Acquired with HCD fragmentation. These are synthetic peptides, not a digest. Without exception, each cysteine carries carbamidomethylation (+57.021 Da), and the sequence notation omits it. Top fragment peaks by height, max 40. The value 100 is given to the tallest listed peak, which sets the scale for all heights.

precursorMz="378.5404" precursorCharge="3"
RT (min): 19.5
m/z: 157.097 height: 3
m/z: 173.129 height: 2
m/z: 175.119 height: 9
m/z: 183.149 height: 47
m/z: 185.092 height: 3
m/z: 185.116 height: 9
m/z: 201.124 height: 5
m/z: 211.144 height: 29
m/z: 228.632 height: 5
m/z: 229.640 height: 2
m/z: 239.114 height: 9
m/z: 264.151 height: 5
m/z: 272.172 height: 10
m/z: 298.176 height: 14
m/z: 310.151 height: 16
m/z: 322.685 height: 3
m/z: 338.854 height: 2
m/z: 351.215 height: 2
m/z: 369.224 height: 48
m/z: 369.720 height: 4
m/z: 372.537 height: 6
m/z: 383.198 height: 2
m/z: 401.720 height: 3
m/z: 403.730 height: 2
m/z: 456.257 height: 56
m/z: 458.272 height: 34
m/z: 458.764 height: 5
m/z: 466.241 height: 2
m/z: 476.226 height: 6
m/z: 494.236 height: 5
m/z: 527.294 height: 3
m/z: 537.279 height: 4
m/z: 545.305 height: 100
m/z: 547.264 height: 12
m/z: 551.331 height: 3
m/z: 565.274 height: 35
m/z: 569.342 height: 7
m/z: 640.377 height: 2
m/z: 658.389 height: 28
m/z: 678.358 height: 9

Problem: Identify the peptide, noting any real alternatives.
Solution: THAPSALSPPR
Confidence: 0.99

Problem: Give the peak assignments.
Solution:
ion	m/z
y4	456.257
y3	369.224
b6	565.274
b3	310.151
int LSP	298.176
b6-H2O	547.264
y2	272.172
y3 2+	185.116
b2	239.114
y1	175.119
b7	678.358
y5	569.342
b5-H2O	476.226
precursor-H2O 3+	372.537
y4 2+	228.632
b5	494.236
int LS	201.124
a6	537.279
int PS-CO	157.097
y5-H2O	551.331
int PS	185.092
y6	640.377
a5	466.241
b8 2+	383.198
y8-H2O 2+	403.730
int LS-CO	173.129
y3-H2O	351.215

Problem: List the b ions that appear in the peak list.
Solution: b2, b3, b5, b6, b7 and b8.

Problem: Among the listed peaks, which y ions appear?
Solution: y1, y2, y3, y4, y5 and y6.

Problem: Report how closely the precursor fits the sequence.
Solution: The m/z calculates to 378.5402, so the error is +0.4 ppm.